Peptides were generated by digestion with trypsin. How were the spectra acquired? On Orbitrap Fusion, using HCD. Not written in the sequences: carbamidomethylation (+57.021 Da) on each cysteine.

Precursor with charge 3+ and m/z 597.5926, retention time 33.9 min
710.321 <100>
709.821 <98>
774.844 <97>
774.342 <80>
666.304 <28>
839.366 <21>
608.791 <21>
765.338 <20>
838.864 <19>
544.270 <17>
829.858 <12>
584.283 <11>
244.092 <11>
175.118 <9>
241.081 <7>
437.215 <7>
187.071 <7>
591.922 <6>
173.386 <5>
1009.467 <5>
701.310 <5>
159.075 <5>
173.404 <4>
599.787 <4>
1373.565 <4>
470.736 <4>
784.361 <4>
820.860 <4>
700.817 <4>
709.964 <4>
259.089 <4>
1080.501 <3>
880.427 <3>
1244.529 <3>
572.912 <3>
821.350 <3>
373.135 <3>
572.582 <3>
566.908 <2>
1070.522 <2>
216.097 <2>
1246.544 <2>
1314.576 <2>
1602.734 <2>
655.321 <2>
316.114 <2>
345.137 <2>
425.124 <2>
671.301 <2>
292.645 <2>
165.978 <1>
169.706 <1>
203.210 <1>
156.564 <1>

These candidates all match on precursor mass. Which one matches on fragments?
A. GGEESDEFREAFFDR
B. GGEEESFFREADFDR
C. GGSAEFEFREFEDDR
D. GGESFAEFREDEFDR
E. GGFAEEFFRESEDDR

Answer A: GGEESDEFREAFFDR.

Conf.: almost certain, 99%
Peaks accounted for:
| m/z | ion |
|---|---|
| 159.08 | GE-CO internal |
| 175.12 | y1 |
| 187.07 | GE internal |
| 216.10 | a3 |
| 244.09 | b3 |
| 292.65 | y4++ |
| 316.11 | GEE internal |
| 373.14 | b4 |
| 437.22 | y3 |
| 470.74 | y7++ |
| 544.27 | y8++ |
| 584.28 | y4 |
| 591.92 | precursor-NH3+++ |
| 599.79 | y9-H2O++ |
| 608.79 | y9++ |
| 655.32 | y5 |
| 666.30 | y10++ |
| 700.82 | y11-H2O++ |
| 701.31 | y11-NH3++ |
| 709.82 | y11++ |
| 710.32 | y11++ 13C |
| 765.34 | y12-H2O++ |
| 774.34 | y12++ |
| 774.84 | y12++ 13C |
| 784.36 | y6 |
| 829.86 | y13-H2O++ |
| 838.86 | y13++ |
| 839.37 | y13++ 13C |
| 1314.58 | y10-NH3 |